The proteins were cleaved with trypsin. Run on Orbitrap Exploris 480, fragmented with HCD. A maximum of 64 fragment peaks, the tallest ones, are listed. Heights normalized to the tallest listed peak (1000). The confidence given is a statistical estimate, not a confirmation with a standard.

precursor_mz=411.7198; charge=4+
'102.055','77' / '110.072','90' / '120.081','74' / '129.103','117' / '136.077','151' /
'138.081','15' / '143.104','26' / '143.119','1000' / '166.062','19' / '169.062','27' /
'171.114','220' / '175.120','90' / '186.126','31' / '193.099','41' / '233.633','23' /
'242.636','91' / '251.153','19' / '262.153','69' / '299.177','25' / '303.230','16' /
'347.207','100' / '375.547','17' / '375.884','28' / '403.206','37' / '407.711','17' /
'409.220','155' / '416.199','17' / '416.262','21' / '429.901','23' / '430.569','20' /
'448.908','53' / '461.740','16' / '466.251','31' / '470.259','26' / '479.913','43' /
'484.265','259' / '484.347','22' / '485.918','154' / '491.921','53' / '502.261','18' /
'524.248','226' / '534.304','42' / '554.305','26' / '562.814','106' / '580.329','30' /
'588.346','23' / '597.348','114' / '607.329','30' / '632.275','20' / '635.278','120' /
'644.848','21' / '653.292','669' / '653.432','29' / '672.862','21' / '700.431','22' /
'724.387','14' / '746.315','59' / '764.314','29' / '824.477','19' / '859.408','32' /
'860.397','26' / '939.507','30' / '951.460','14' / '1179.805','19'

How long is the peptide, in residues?
Peptide length = 15 residues.

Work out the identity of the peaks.
102.055,imm. E
110.072,imm. H
136.077,imm. Y
143.119,a2
171.114,b2
175.120,y1
186.126,internal GK
233.633,y4-H2O^2
242.636,y4^2
251.153,internal LH
299.177,y5^2
347.207,y3
375.547,y10^3
429.901,y11^3
448.908,y12^3
461.740,y8-NH3^2
466.251,y4-H2O
470.259,y8^2
484.265,y4
491.921,y13^3
534.304,y9^2
554.305,y10-NH3^2
562.814,y10^2
580.329,y5-NH3
597.348,y5
672.862,y12^2
824.477,y7
939.507,y8

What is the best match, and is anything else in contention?
GIEGYGKDNILHTAR
Reliability: almost certain

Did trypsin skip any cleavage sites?
1 altogether: after K7.